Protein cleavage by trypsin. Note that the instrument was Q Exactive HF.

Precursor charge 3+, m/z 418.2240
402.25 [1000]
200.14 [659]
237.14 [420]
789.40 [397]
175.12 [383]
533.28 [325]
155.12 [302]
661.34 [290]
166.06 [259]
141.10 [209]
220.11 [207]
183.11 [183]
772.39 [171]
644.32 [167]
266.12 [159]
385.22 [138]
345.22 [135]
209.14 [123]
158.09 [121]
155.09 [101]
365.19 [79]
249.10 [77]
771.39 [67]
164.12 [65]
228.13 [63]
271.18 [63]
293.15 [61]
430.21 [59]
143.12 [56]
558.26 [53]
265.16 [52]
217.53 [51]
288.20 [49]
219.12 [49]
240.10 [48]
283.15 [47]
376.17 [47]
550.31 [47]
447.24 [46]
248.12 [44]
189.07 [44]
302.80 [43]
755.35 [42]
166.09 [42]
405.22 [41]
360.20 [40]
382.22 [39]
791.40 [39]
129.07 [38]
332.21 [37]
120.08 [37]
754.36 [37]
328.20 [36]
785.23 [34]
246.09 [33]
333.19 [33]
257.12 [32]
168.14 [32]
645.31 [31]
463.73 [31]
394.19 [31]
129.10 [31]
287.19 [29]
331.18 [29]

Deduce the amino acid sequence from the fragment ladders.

Precursor m/z 418.2240 at 3+ works out to 1251.650 Da neutral mass.

Take water plus a proton (19.018) as the start and read the y series from the C-terminus:
y1 175.12: +156.10 = R
y2 288.20: +113.08 = L/I
y3 345.22: +57.02 = G
y4 402.25: +57.03 = G
y5 533.28: +131.03 = M
y6 661.34: +128.06 = Q
y7 789.40: +128.06 = Q
Step from the final y ion to the whole peptide (MH+): 463.26 = an unread stretch

Sequence with mass gaps: <gap 463.26>QQMGGLR. Read L as L or I.

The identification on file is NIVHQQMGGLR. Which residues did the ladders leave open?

The gap of 463.26 is NIVH, calculated 463.254.
The whole peptide comes to 1251.651 Da, against 1251.650 measured.

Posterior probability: 0.99
Peak labels: 158.09 (y1-NH3) | 175.12 (y1) | 189.07 (internal-MG) | 200.14 (a2) | 209.14 (internal-VH-CO) | 228.13 (b2) | 237.14 (internal-VH) | 246.09 (internal-MGG) | 257.12 (internal-QQ) | 266.12 (internal-HQ) | 271.18 (y2-NH3) | 288.20 (y2) | 328.20 (y3-NH3) | 345.22 (y3) | 365.19 (internal-VHQ) | 385.22 (y4-NH3) | 394.19 (internal-HQQ) | 402.25 (y4) | 447.24 (b4-NH3) | 463.73 (y8^2) | 533.28 (y5) | 644.32 (y6-NH3) | 661.34 (y6) | 772.39 (y7-NH3) | 789.40 (y7)